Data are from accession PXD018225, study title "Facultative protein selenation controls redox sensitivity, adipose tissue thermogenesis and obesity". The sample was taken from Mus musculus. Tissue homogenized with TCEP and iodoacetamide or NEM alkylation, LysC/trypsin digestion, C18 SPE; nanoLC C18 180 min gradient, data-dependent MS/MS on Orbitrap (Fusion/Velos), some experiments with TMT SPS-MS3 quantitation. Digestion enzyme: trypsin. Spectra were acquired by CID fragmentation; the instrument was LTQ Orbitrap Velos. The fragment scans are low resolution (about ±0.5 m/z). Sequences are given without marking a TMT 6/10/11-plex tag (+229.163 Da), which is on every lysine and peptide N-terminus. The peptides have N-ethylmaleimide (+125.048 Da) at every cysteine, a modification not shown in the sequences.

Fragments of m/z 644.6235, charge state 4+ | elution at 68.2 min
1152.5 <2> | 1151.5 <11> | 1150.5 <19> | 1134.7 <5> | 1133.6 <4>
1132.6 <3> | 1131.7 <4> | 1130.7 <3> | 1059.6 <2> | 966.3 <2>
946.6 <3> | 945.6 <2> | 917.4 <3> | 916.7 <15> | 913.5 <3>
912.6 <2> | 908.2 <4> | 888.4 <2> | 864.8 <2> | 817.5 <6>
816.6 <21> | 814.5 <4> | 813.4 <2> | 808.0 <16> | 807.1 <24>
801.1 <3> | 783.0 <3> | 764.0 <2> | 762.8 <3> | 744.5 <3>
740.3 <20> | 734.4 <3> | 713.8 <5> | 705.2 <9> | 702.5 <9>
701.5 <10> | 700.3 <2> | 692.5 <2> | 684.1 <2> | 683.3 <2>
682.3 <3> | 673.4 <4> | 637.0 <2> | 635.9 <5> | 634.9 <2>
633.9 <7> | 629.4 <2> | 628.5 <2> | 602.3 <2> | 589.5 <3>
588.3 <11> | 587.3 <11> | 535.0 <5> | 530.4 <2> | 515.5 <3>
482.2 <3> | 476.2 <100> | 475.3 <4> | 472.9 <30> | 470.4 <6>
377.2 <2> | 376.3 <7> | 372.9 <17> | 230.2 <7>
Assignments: y4++ or b6++ = 372.9, y1 = 376.3, y1 13C = 377.2, y6++ = 472.9, y10+++ = 476.2, b4 = 602.3, y3-NH3 = 628.5, b5 = 673.4, b7-H2O = 813.4, b14++ = 816.6, b8 = 888.4, y14++ or b16++ = 916.7, b17++ = 966.3, y7 = 1059.6, b10 = 1150.5, b10 13C = 1151.5
Rank 1: GTITAASGFDPLRDAEVLRK, probability 99%
Modifications: only the fixed ones
Chemical formula: C108[13C]8H193N29[15N]2O34
Monoisotopic mass: 2574.4535 Da
Matched intensity: 49%
Cleavages seen: 8 of 19
Protein: Annexin A11 (Anxa11, P97384)
Precursor neutral mass: 2574.465 Da